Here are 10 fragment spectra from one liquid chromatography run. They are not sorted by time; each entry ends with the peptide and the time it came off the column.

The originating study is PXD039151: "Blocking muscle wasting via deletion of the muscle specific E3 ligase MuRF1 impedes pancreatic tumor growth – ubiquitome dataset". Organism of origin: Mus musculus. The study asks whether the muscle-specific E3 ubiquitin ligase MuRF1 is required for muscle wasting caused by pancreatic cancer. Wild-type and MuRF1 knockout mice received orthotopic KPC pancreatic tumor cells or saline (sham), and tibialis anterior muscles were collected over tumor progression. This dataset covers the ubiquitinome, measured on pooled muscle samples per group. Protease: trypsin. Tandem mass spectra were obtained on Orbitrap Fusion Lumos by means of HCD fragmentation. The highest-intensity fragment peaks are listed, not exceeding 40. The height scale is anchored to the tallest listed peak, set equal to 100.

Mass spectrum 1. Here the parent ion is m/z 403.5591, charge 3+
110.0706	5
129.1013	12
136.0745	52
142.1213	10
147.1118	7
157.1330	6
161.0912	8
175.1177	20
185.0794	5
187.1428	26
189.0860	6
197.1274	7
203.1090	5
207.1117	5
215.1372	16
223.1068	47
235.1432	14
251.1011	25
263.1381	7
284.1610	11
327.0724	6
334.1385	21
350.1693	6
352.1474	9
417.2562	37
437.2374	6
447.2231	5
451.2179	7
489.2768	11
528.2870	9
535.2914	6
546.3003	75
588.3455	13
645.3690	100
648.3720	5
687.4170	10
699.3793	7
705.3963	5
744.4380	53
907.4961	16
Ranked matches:
1. ITSYVVEK[+114.0429]R, probability 99%
Fragment ions: 175.1177 y1+ | 417.2562 y2+ | 546.3003 y3+ | 645.3690 y4+ | 744.4380 y5+ | 907.4961 y6+ | 215.1372 b2+ | 528.2870 y3-H2O+ | 197.1274 b2-H2O+ | 284.1610 b3-H2O+ | 447.2231 b4-H2O+ | 187.1428 a2+ | 161.0912 internal TS-CO | 189.0860 internal TS | 223.1068 internal SY-CO | 235.1432 internal YV-CO | 251.1011 internal SY | 263.1381 internal YV | 334.1385 internal TSY-H2O | 350.1693 internal SYV | 352.1474 internal TSY | 451.2179 internal TSYV | 136.0745 imm(Y)
RT (min): 32.3

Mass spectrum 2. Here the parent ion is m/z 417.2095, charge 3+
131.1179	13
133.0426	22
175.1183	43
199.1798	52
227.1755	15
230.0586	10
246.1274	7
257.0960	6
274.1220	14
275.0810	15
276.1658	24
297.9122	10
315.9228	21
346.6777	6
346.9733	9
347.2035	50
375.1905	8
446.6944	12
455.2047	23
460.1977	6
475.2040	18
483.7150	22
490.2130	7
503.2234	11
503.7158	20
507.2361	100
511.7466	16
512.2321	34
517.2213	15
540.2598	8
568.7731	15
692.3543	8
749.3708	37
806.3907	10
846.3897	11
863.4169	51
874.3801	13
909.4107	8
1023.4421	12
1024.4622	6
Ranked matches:
1. NILC[+57.0215]NKC[+57.0215]ATR, probability 99%
Fragment ions: 175.1183 y1+ | 276.1658 y2+ | 347.2035 y3+ | 507.2361 y4+ | 749.3708 y6+ | 375.1905 y6++ | 909.4107 y7+ | 455.2047 y7++ | 511.7466 y8++ | 490.2130 y4-NH3+ | 446.6944 y7-NH3++ | 199.1798 internal IL-CO | 227.1755 internal IL | 246.1274 internal LC[+57.0215]-CO | 274.1220 internal LC[+57.0215] | 275.0810 internal C[+57.0215]N | 133.0426 imm(C(cam))
RT (min): 23.2

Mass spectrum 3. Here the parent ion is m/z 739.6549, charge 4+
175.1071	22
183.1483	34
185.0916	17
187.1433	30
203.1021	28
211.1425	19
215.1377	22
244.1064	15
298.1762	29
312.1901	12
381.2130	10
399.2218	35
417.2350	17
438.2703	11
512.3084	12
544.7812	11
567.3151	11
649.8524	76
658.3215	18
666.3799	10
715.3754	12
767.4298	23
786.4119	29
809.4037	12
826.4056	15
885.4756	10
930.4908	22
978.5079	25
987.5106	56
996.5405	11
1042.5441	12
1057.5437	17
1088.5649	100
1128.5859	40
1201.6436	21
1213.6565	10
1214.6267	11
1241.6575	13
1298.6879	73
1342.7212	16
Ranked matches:
1. TTITIGWVKPLFDGGAPITGYTVEYKK, probability 99%
Fragment ions: 438.2703 y3+ | 567.3151 y4+ | 666.3799 y5+ | 767.4298 y6+ | 930.4908 y7+ | 987.5106 y8+ | 1088.5649 y9+ | 544.7812 y9++ | 1201.6436 y10+ | 1298.6879 y11+ | 649.8524 y11++ | 978.5079 y18++ | 1042.5441 y19++ | 203.1021 b2+ | 417.2350 b4+ | 185.0916 b2-H2O+ | 298.1762 b3-H2O+ | 399.2218 b4-H2O+ | 512.3084 b5-H2O+ | 175.1071 a2+ | 183.1483 internal PL-CO | 187.1433 internal TI-CO | 211.1425 internal PL | 215.1377 internal TI | 244.1064 internal GW | 312.1901 internal PIT
RT (min): 74.5

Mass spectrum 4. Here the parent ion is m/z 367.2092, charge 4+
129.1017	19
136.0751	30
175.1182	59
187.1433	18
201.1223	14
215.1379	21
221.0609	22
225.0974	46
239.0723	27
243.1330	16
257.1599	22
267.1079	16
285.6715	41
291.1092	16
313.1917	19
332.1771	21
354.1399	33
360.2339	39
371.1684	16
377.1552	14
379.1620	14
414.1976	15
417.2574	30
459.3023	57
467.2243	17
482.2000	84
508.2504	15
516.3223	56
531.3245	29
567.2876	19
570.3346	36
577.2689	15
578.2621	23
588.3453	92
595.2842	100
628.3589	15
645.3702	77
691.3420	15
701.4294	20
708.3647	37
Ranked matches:
1. LSHEQLLEVK[+114.0429]R, probability 99%
Fragment ions: 175.1182 y1+ | 417.2574 y2+ | 516.3223 y3+ | 645.3702 y4+ | 201.1223 b2+ | 467.2243 b4+ | 595.2842 b5+ | 708.3647 b6+ | 577.2689 b5-H2O+ | 578.2621 b5-NH3+ | 691.3420 b6-NH3+ | 567.2876 a5+ | 354.1399 internal SHE | 482.2000 internal SHEQ | 508.2504 internal HEQL
RT (min): 37.5

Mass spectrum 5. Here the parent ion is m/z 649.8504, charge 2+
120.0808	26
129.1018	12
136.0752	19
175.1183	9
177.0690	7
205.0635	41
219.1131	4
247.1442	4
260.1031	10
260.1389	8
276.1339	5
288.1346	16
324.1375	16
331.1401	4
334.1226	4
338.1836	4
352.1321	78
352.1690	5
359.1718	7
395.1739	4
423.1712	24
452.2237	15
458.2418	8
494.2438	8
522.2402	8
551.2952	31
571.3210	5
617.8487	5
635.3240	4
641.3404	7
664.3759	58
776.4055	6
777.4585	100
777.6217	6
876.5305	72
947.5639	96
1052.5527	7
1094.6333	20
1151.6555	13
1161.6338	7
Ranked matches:
1. M[+15.9949]GFAVLLVNYR, probability 99%
Fragment ions: 175.1183 y1+ | 338.1836 y2+ | 452.2237 y3+ | 551.2952 y4+ | 664.3759 y5+ | 777.4585 y6+ | 876.5305 y7+ | 947.5639 y8+ | 1094.6333 y9+ | 1151.6555 y10+ | 205.0635 b2+ | 352.1321 b3+ | 423.1712 b4+ | 522.2402 b5+ | 635.3240 b6+ | 288.1346 b3-CH4SO+ | 334.1226 b3-H2O+ | 359.1718 b4-CH4SO+ | 458.2418 b5-CH4SO+ | 571.3210 b6-CH4SO+ | 177.0690 a2+ | 324.1375 a3+ | 395.1739 a4+ | 494.2438 a5+ | 617.8487 prec-CH4SO++ | 641.3404 prec-NH3++ | 219.1131 internal FA | 276.1339 internal GFA | 120.0808 imm(F) | 136.0752 imm(Y)
RT (min): 68.6

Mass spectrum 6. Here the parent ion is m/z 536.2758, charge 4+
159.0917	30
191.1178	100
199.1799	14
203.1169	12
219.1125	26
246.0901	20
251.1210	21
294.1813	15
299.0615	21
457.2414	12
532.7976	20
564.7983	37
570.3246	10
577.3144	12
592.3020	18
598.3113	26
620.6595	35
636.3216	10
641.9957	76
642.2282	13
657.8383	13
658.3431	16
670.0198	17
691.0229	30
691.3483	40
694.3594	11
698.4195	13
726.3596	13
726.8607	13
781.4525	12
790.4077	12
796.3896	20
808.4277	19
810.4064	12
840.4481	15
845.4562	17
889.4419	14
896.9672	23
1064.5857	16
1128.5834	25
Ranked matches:
1. AFMNVKHWPWM[+15.9949]KLYFK, probability 99%
Fragment ions: 294.1813 y2+ | 457.2414 y3+ | 570.3246 y4+ | 698.4195 y5+ | 845.4562 y6+ | 1128.5834 y8+ | 564.7983 y8++ | 657.8383 y9++ | 726.3596 y10++ | 790.4077 y11++ | 896.9672 y13++ | 598.3113 y13+++ | 641.9957 y14+++ | 691.0229 y15+++ | 219.1125 b2+ | 691.3483 b6+ | 781.4525 y6-CH4SO+ | 1064.5857 y8-CH4SO+ | 532.7976 y8-CH4SO++ | 810.4064 b7-H2O+ | 191.1178 a2+ | 246.0901 internal MN | 159.0917 imm(W) | 658.3431 y9++ isotope | 726.8607 y10++ isotope
RT (min): 61.9

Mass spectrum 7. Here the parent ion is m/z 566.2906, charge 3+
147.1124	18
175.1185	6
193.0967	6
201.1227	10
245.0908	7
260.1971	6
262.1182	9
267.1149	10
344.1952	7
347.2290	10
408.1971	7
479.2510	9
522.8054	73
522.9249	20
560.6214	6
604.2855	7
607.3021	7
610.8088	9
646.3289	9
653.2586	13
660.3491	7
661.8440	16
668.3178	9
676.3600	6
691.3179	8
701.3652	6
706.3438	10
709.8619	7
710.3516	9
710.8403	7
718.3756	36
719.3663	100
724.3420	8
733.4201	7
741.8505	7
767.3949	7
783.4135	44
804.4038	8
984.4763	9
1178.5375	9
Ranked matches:
1. MKDYDLREDAISIK, probability 99%
Fragment ions: 147.1124 y1+ | 260.1971 y2+ | 347.2290 y3+ | 522.8054 y9++ | 661.8440 y11++ | 719.3663 y12++ | 783.4135 y13++ | 653.2586 b5+ | 710.3516 y12-H2O++ | 560.6214 prec-NH3+++ | 201.1227 internal IS
RT (min): 46.6

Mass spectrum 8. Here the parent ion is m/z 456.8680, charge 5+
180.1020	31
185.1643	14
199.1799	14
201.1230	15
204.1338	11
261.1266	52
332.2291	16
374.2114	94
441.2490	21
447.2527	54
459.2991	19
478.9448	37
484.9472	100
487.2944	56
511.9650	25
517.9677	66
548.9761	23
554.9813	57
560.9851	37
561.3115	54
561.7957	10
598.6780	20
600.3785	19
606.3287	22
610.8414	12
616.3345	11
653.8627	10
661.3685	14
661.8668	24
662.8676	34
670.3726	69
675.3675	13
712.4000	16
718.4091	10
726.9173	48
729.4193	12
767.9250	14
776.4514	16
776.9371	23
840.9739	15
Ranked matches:
1. LM[+15.9949]LLLEVISGERLPRPDKGK, probability 98%
Fragment ions: 204.1338 y2+ | 332.2291 y3+ | 447.2527 y4+ | 670.3726 y12++ | 726.9173 y13++ | 484.9472 y13+++ | 776.4514 y14++ | 517.9677 y14+++ | 840.9739 y15++ | 560.9851 y15+++ | 598.6780 y16+++ | 261.1266 b2+ | 374.2114 b3+ | 487.2944 b4+ | 600.3785 b5+ | 729.4193 b6+ | 661.3685 y12-H2O++ | 661.8668 y12-NH3++ | 718.4091 y13-NH3++ | 459.2991 a4+ | 201.1230 internal IS
RT (min): 67.6

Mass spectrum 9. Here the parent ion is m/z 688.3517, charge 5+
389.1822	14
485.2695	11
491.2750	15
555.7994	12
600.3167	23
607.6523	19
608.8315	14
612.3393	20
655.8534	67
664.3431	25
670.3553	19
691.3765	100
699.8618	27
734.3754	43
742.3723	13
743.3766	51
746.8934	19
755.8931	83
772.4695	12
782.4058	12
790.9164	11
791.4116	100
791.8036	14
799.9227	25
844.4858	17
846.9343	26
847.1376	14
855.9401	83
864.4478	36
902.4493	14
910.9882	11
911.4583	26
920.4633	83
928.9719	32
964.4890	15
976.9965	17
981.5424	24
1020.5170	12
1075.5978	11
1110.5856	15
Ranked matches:
1. KQIDQEKSELQASLEEAEASLEHEEGKILR, probability 99%
Fragment ions: 844.4858 y7+ | 981.5424 y8+ | 491.2750 y8++ | 1110.5856 y9+ | 555.7994 y9++ | 612.3393 y10++ | 655.8534 y11++ | 691.3765 y12++ | 755.8931 y13++ | 791.4116 y14++ | 855.9401 y15++ | 920.4633 y16++ | 976.9965 y17++ | 1020.5170 y18++ | 485.2695 b4+ | 742.3723 b6+ | 600.3167 b10++ | 664.3431 b11++ | 699.8618 b12++ | 743.3766 b13++ | 799.9227 b14++ | 864.4478 b15++ | 928.9719 b16++ | 964.4890 b17++ | 746.8934 y13-H2O++ | 782.4058 y14-H2O++ | 846.9343 y15-H2O++ | 911.4583 y16-H2O++ | 734.3754 b13-H2O++ | 790.9164 b14-H2O++
RT (min): 69.0

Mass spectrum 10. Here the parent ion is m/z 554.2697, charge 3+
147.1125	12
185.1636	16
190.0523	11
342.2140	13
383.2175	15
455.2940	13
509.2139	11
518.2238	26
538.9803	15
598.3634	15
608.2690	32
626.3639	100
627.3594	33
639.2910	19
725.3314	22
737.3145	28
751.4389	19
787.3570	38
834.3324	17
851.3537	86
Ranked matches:
1. K[+114.0429]VLGNPSNEEM[+15.9949]NAK, probability 99%
Fragment ions: 147.1125 y1+ | 608.2690 y5+ | 737.3145 y6+ | 851.3537 y7+ | 518.2238 y9++ | 342.2140 b2+ | 455.2940 b3+ | 626.3639 b5+ | 787.3570 y7-CH4SO+ | 834.3324 y7-NH3+ | 509.2139 y9-H2O++ | 598.3634 a5+
RT (min): 25.8